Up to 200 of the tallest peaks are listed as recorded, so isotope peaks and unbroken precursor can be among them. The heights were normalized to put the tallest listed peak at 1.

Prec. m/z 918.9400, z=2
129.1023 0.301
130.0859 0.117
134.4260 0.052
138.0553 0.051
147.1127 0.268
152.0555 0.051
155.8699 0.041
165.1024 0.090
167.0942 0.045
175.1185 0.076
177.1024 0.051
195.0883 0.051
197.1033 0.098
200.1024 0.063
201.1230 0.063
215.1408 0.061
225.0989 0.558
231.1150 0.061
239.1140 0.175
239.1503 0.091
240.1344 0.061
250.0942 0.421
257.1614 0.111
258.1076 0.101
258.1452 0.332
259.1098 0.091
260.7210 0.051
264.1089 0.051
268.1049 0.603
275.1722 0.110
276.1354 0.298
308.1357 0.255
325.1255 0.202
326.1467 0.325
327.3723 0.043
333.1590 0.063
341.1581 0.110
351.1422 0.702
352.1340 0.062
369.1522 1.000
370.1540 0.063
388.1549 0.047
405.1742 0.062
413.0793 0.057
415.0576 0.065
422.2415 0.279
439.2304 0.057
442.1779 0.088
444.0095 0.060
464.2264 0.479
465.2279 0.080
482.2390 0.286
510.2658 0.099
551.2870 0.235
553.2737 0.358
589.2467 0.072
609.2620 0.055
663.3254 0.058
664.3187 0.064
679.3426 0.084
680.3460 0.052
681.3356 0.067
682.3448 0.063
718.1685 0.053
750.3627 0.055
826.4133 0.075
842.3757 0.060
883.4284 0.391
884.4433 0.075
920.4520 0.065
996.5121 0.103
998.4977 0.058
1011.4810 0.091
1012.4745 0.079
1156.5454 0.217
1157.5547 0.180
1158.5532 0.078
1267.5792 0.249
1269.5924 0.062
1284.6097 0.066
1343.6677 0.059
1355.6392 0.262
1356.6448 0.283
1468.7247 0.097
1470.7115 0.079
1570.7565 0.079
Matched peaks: y1 = 147.1127; y2 = 275.1722; y3 = 422.2415; y4 = 551.2870; y5 = 679.3426; y6 = 826.4133; y7 = 883.4284; y8 = 996.5121; y9 = 1156.5454; y10 = 1284.6097; y11 = 1355.6392; y12 = 1468.7247; b2 = 268.1049; b3 = 369.1522; b4 = 482.2390; b5 = 553.2737; b6 = 681.3356; b9 = 1011.4810; y1-18 = 129.1023; y1-17 = 130.0859; y2-18 = 257.1614; y2-17 = 258.1452; y10-17 = 1267.5792; b2-18 = 250.0942; b3-18 = 351.1422; b4-18 = 464.2264; b6-18 = 663.3254; b6-17 = 664.3187; b11-17 = 1269.5924; a3 = 341.1581; int. AQ = 200.1024; int. TL = 215.1408; int. HT = 239.1140; int. QE = 258.1076; int. FQ = 276.1354; int. GFQ = 333.1590; b3 isotope = 370.1540; b4-18 isotope = 465.2279; y5 isotope = 680.3460; y9 isotope = 1157.5547; y9 2nd isotope = 1158.5532; y11 isotope = 1356.6448
Sequence: [Carbamyl]-SHTLAQC[Carbamidomethyl]LGFQEFQK
Estimated confidence: very high, 99%
Modified residues: carbamylation on the N-terminus and carbamidomethylation on C7
Molecular formula: C80H121N23O25S
Precursor error: +1.6 ppm
Bond coverage: 13 of 14
Observed mass: 1835.865 Da

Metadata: In terms of species, the sample is from Homo sapiens. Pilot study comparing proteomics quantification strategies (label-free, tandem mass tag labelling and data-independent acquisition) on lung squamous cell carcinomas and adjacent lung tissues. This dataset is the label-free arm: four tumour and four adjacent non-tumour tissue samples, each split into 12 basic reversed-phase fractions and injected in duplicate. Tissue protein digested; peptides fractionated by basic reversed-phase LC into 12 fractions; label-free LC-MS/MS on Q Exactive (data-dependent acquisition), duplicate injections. Experimental condition: material: lung tissue; clinical group: adjacent non-tumor lung; method: label-free LC-MS/MS, Q Exactive, basic reversed-phase fractionation; fraction: bRPLC fraction 05. Protein digestion was performed with trypsin. MS2 fragmentation method: HCD.